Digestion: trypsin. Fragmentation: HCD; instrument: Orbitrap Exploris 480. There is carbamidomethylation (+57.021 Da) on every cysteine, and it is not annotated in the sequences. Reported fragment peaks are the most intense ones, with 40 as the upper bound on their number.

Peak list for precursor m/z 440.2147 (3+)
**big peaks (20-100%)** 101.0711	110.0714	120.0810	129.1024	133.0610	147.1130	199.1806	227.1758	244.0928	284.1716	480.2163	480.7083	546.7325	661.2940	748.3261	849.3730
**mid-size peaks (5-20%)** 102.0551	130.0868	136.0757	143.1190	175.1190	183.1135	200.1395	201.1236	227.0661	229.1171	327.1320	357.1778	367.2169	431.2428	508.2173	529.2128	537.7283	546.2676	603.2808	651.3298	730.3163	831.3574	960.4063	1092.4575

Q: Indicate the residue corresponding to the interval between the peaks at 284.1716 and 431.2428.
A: The residue matching the gap of 147.0712 is phenylalanine (F), residue mass 147.0684.

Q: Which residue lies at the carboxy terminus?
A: The residue is lysine (K).

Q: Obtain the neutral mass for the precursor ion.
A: Take the m/z, subtract 1.00728, multiply what remains by 3, and you get 1317.622 Da.

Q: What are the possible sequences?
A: LLDQTSDDFHK [0.99]

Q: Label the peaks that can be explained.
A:
a2: 199.1806
y7: 849.3730
y1-H2O: 129.1024
y6: 748.3261
int. DQ: 244.0928
imm(H): 110.0714
y8-NH3²⁺: 480.7083
imm(F): 120.0810
y9²⁺: 546.7325
y1: 147.1130
y5: 661.2940
y2: 284.1716
b2: 227.1758
imm(Q): 101.0711
y8-H2O²⁺: 480.2163
y3: 431.2428
y4: 546.2676
y9-H2O²⁺: 537.7283
y1-NH3: 130.0868
y8-NH3: 960.4063
y10²⁺: 603.2808
y7-H2O: 831.3574
y9: 1092.4575
int. LD: 229.1171
int. LD-CO: 201.1236
y6-H2O: 730.3163
int. LDQ: 357.1778

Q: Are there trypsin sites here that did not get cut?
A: The peptide contains none.

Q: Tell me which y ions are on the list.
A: y1, y2, y3, y4, y5, y6, y7, y9 and y10.